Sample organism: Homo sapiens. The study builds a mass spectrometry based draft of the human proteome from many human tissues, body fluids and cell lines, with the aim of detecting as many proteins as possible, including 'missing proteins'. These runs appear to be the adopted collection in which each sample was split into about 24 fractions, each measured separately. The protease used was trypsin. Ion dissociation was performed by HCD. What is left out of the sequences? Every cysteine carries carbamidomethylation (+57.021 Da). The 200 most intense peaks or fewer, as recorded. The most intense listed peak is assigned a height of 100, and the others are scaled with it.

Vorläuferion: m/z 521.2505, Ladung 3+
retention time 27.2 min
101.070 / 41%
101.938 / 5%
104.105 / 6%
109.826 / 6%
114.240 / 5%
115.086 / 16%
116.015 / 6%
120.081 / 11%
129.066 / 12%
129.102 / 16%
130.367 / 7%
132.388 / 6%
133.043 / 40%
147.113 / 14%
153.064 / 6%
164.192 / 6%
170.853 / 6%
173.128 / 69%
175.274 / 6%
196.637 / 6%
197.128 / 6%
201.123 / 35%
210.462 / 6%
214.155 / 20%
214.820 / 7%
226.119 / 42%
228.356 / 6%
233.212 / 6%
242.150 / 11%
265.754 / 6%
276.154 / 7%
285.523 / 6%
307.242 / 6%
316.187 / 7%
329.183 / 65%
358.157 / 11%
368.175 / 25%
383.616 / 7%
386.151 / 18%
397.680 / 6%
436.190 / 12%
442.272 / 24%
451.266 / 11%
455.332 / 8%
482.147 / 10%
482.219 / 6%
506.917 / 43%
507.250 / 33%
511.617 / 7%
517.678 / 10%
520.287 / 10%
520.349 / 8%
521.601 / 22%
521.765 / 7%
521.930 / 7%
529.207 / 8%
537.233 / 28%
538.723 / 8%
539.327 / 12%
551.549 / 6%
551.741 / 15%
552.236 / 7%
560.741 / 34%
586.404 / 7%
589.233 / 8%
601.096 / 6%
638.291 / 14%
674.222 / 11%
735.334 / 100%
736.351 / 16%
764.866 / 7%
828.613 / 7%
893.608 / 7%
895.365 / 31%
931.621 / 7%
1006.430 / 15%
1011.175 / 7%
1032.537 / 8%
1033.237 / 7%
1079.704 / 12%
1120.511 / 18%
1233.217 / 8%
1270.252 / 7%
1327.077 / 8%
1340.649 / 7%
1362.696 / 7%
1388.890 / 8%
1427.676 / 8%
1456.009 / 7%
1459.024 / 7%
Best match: SLQIPQCPTTCEK
Assignment confidence: 0.99
Molecular formula: C64H108N18O23S2; Calculated monoisotopic mass: 1560.7276 Da; Mass error: +1.3 ppm; Bond coverage: 11 of 12; Neutral mass: 1560.730 Da; Stretches of unproven order: S1-L2
Ion assignments: y1+ (147.113); y2+ (276.154); y3+ (436.190); y4+ (537.233); y5+ (638.291); y6+ (735.334); y6++ (368.175); y7+ (895.365); y9++ (560.741); b2+ (201.123); b3+ (329.183); b4+ (442.272); b5+ (539.327); y1-H2O+ (129.102); y9-H2O++ (551.741); a2+ (173.128); int. LQ-CO (214.155); int. PQ (226.119); int. LQ (242.150); int. PQC (386.151); int. PTTCE (589.233); Q immonium (101.070); C(cam) immonium (133.043)